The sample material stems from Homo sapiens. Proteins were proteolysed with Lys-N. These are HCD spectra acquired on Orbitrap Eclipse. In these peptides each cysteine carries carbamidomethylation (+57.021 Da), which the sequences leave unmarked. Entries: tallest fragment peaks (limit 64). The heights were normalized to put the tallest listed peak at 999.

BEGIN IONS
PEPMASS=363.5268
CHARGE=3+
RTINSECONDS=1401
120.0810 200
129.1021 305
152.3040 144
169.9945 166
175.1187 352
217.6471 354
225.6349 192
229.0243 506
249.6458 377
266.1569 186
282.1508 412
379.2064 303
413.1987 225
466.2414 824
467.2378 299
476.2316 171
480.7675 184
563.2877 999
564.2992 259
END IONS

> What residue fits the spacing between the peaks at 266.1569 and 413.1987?
It works out to 147.0418, which fits methionine (M) with oxidation (residue mass 147.0354).

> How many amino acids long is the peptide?
It has 9 residues.

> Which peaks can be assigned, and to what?
immonium F 120.08, y1 175.12, b2 266.16, y5(2+) 282.15, y3 379.21, b3 413.20, y4 466.24, y5 563.29

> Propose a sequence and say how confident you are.
#1 KHM[Oxidation]LPSGFR (prob. 0.99)

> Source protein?
Large ribosomal subunit protein eL32 (RPL32, P62910), residues 67 to 75.